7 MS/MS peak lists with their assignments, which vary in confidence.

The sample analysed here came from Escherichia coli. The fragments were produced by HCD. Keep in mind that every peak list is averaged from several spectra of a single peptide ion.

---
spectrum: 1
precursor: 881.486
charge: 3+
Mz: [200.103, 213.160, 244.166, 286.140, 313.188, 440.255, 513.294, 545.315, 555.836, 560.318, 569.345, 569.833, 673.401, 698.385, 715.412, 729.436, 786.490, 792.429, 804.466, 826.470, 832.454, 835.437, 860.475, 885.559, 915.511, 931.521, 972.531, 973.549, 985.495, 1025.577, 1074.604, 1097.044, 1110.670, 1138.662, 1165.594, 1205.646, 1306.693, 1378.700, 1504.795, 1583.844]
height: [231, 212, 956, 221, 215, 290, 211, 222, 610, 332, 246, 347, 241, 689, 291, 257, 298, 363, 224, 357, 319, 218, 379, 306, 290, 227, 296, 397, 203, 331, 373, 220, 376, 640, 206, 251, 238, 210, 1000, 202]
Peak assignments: internal-AQ 200.103, y2+ 244.166, internal-AQL 313.188, b8-H2O++ 440.255, b9++ 513.294, y5+ 545.315, b5+ 569.345, b10++ 569.833, b6+ 698.385, y7+ 729.436, b7+ 826.470, y8+ 860.475, y9+ 973.549, b9+ 1025.577, y10+ 1074.604, a10+ 1110.670, b10+ 1138.662, y11+ 1205.646, y12+ 1306.693, y14+ 1504.795
Ranked matches:
1. VRELAEKAQLPTTMTLMALGMLPK: secure
Mods: none

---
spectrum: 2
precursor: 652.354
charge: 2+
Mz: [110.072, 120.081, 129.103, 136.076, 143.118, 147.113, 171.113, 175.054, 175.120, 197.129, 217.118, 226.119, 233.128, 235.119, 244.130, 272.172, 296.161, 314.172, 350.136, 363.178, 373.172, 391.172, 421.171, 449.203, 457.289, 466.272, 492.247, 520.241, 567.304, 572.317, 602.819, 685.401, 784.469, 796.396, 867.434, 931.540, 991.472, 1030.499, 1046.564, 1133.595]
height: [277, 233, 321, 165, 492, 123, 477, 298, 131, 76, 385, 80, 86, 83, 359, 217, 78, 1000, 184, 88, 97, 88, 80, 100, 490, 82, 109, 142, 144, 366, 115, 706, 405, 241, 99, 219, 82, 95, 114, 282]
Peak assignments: F immonium 120.081, a2+ 143.118, b2+ 171.113, y1+ 175.120, y2+ 272.172, internal-SDF 350.136, b4+ 373.172, internal-ASDF 421.171, internal-SDFV 449.203, y4+ 457.289, y8++ 466.272, a5+ 492.247, b5+ 520.241, y10++ 567.304, y5+ 572.317, y11++ 602.819, y6+ 685.401, y7+ 784.469, y8+ 931.540, y9+ 1046.564, y10+ 1133.595
Ranked matches:
1. VASDFVIDGKPR: secure
Mods: none

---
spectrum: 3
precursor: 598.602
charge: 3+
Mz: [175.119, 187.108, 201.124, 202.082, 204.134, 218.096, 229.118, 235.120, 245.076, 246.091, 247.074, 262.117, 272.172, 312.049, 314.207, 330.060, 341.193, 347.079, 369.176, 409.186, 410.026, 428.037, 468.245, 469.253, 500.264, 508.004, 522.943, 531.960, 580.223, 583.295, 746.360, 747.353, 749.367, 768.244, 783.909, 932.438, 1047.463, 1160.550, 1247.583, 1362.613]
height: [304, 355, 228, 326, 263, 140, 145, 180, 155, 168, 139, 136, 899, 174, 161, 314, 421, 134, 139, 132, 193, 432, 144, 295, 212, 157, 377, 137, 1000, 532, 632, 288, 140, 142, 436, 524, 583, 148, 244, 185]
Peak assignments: b2+ 187.108, y2+ 204.134, y3+ 341.193, y5+ 469.253, y6+ 583.295, y7+ 746.360, y7+ M+1 747.353, y8+ 932.438, y9+ 1047.463, y10+ 1160.550, y11+ 1247.583, y12+ 1362.613
Ranked matches:
1. VSNMDSLDWYNGAHGK: secure
Mods: none

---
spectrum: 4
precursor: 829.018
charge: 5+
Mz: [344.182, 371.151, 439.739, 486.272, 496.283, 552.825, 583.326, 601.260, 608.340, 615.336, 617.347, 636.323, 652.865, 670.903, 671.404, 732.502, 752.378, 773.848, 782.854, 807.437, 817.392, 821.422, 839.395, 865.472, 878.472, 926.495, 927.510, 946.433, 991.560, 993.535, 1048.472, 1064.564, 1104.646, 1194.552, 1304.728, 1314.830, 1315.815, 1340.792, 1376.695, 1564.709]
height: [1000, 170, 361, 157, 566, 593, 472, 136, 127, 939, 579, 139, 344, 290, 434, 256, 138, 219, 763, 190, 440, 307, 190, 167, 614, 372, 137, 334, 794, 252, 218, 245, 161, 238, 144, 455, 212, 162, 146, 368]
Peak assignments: internal-PGSE 371.151, b6+ 608.340, y5+ 615.336, y14-H2O++ 773.848, y14++ 782.854, b8+ 807.437, y7+ 817.392, y15++ 839.395, b9+ 878.472, y8+ 946.433, b10+ 991.560, b11+ 1104.646, y10+ 1194.552, b13+ 1304.728, y14+ 1564.709
Ranked matches:
1. VPSNPIAQALLEALGEPMLSTSLMLPGSEFTESDPEEIK: probable
Mods: none

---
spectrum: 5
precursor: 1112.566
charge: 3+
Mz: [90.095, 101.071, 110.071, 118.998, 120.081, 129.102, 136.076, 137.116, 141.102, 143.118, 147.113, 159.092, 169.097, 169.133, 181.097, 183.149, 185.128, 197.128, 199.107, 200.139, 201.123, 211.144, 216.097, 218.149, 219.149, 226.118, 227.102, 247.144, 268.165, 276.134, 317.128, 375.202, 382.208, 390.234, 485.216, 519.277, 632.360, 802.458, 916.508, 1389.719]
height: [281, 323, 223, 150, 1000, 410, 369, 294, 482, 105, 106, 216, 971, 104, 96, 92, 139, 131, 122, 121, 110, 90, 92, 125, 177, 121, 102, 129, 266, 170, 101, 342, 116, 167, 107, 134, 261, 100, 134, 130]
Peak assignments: Q immonium 101.071, F immonium 120.081, y1-H2O+ 129.102, y1+ 147.113, y2-H2O+ 200.139, y2-NH3+ 201.123, y2+ 218.149, a2+ 219.149, b2+ 247.144, internal-PAV 268.165, b3+ 375.202, y4+ 390.234, y5+ 519.277, y6+ 632.360, y9+ 916.508, y14+ 1389.719
Ranked matches:
1. VFQVAKEN[+0.9840]NFALPAVN[+0.9840]CVGTDSINAVLETAAK: outside chance
2. VFQVAKENN[+0.9840]FALPAVN[+0.9840]CVGTDSINAVLETAAK: outside chance
3. VFQVAKEN[+0.9840]N[+0.9840]FALPAVNCVGTDSINAVLETAAK: outside chance
The peaks do not settle the modification site.

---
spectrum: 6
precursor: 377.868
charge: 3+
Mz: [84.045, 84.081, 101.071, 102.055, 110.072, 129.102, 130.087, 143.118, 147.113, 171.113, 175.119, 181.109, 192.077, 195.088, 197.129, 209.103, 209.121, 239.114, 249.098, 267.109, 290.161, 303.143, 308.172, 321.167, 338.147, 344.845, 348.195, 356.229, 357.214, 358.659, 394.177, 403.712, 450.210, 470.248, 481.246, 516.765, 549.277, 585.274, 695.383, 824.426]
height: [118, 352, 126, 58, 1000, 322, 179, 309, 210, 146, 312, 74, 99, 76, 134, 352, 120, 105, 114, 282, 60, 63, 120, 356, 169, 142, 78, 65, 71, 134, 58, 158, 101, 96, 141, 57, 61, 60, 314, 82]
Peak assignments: E-H2O immonium 84.045, K-NH3 immonium 84.081, Q immonium 101.071, E immonium 102.055, H immonium 110.072, y1-H2O+ 129.102, y1-NH3+ 130.087, a2+ 143.118, y1+ 147.113, b2+ 171.113, internal-AH-CO 181.109, internal-AH 209.103, internal-HE-CO 239.114, internal-HE-H2O 249.098, internal-HE 267.109, b3-H2O+ 290.161, b3+ 308.172, y8+++ 321.167, internal-AHE 338.147, y9+++ 344.845, y6++ 348.195, y3-H2O+ 356.229, y3-NH3+ 357.214, y7-H2O++ 403.712, internal-PSHQ 450.210, y8++ 481.246, y9++ 516.765, internal-PSHQV 549.277, y6+ 695.383, y7+ 824.426
Ranked matches:
1. VAHEPSHQVK: secure
Mods: none

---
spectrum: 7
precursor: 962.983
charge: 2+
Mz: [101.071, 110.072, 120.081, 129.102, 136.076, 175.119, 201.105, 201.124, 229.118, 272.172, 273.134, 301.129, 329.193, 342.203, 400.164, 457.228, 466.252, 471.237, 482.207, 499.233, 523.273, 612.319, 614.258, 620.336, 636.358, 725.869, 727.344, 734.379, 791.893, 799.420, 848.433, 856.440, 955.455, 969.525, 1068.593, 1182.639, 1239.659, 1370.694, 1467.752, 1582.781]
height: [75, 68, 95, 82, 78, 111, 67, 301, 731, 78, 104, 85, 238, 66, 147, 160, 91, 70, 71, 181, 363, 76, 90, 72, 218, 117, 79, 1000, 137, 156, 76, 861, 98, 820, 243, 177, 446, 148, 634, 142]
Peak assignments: H immonium 110.072, Y immonium 136.076, y1+ 175.119, a2+ 201.124, b2+ 229.118, y2+ 272.172, y3+ 329.193, b3+ 342.203, b4+ 457.228, y4+ 466.252, internal-YIGH 471.237, y5+ 523.273, y6+ 636.358, y7+ 799.420, y8+ 856.440, y9+ 969.525, y10+ 1068.593
Ranked matches:
1. VEIDPMGN[+0.9840]VLGYIGHGPR: secure
Mods: deamidation on N8